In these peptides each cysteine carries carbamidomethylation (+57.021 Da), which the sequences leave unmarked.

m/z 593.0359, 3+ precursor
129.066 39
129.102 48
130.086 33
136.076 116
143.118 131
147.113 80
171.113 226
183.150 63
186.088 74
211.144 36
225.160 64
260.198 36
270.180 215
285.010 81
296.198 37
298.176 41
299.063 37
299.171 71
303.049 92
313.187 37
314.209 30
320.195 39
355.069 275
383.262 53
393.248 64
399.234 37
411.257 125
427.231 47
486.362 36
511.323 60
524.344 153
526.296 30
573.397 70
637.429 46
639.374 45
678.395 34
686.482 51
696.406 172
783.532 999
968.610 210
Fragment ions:
ion	m/z
y1	147.113
y2	260.198
y4	486.362
y5	573.397
y6	686.482
y7	783.532
y9	968.610
b2	171.113
b3	270.180
b4	383.262
b6	511.323
b8	639.374
b9	696.406
y1-H2O	129.102
y1-NH3	130.086
b9-H2O	678.395
a2	143.118
internal-GA	129.066
internal-PL-CO	183.150
internal-GQ	186.088
internal-PL	211.144
internal-LSL-H2O	296.198
internal-PLS	298.176
internal-IGQ	299.171
internal-LGAA	313.187
internal-LSL	314.209
internal-PLSL	411.257
internal-PLSLL	524.344
internal-PLSLLI	637.429
Putative IDs:
1) VAVLGAAGGIGQPLSLLIK (near certain)
PTMs: none; Calculated monoisotopic mass: 1776.0873 Da; Precursor error: -0.8 ppm; Cleavages seen: 13 of 18; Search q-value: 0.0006; Precursor neutral mass: 1776.086 Da

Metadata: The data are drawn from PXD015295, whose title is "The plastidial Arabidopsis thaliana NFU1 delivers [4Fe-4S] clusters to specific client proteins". This sample is of Arabidopsis thaliana origin. The sample: material: seedlings; time: 14 days; extract: anti-GFP co-immunoprecipitate. The sample was digested using trypsin. Instrument for these spectra: Q Exactive. The peak lists were processed by MaxQuant, which moves fragments of known charge to their 1+ m/z.